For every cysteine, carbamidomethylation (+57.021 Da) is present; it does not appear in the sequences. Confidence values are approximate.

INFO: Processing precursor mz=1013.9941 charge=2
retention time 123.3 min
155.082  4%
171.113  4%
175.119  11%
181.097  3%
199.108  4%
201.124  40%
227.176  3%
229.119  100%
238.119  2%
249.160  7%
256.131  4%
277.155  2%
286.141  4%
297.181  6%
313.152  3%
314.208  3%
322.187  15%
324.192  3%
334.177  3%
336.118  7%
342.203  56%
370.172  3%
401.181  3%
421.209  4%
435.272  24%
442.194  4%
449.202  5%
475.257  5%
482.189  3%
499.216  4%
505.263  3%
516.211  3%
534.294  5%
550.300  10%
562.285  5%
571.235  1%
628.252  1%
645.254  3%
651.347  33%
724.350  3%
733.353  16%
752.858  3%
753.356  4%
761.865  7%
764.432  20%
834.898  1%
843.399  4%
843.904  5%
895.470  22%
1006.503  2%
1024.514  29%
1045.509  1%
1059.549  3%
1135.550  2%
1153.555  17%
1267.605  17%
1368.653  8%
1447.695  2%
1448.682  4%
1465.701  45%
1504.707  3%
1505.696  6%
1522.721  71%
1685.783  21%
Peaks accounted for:
| m/z | ion |
|---|---|
| 175.12 | y1 +R |
| 322.19 | y2 +F |
| 435.27 | y3 +I |
| 550.30 | y4 +D |
| 651.35 | y5 +T |
| 764.43 | y6 +I |
| 895.47 | y7 +M |
| 1024.51 | y8 +E |
| 1153.56 | y9 +E |
| 1267.61 | y10 +N |
| 1368.65 | y11 +T |
| 1465.70 | y12 +P |
| 733.35 | y12++ |
| 1522.72 | y13 +G |
| 761.87 | y13++ |
| 1685.78 | y14 +Y |
| 843.40 | y14++ |
| 229.12 | b2 +DL |
| 342.20 | b3 +L |
| 505.26 | b4 +Y |
| 562.29 | b5 +G |
| 1006.50 | y8-H2O |
| 1135.55 | y9-H2O |
| 1447.70 | y12-H2O |
| 1448.68 | y12-NH3 |
| 724.35 | y12-H2O++ |
| 1504.71 | y13-H2O |
| 1505.70 | y13-NH3 |
| 752.86 | y13-H2O++ |
| 753.36 | y13-NH3++ |
| 324.19 | b3-H2O |
| 201.12 | a2 |
| 314.21 | a3 |
| 534.29 | a5 |
| 155.08 | internal GP |
| 171.11 | internal PT-CO |
| 181.10 | internal PT-H2O |
| 199.11 | internal PT |
| 227.18 | internal LL |
| 238.12 | internal GPT-H2O |
| 249.16 | internal LY-CO |
| 256.13 | internal GPT |
| 277.16 | internal LY |
| 313.15 | internal PTN |
| 334.18 | internal LYG |
| 370.17 | internal GPTN |
| 442.19 | internal PTNE |
| 571.24 | internal PTNEE |
| 843.90 | y14++ isotope |
Likeliest peptide: DLLYGPTNEEMITDIFR
Assignment confidence: 99%
Modifications: none | Molecular formula: C90H139N21O30S | Calculated monoisotopic mass: 2025.9717 Da | Matched intensity: 92% | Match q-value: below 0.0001 | Protein match: Proline--tRNA ligase (proS, A1B1L0) | Protein positions: 103-119 | Taxon: Paracoccus denitrificans | Measured neutral mass: 2025.974 Da

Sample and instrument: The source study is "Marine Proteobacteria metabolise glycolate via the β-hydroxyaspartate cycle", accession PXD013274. The sample derives from Paracoccus denitrificans PD1222. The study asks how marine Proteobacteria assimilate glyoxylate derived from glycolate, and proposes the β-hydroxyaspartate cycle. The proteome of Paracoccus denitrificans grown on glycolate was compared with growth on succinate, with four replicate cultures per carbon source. The sample: strain: PD1222; material: cells; time: mid-exponential phase; extract: SDS lysate, tryptic peptides (SP3). Digestion was done with trypsin. The mass spectrometer used for acquisition was Q Exactive.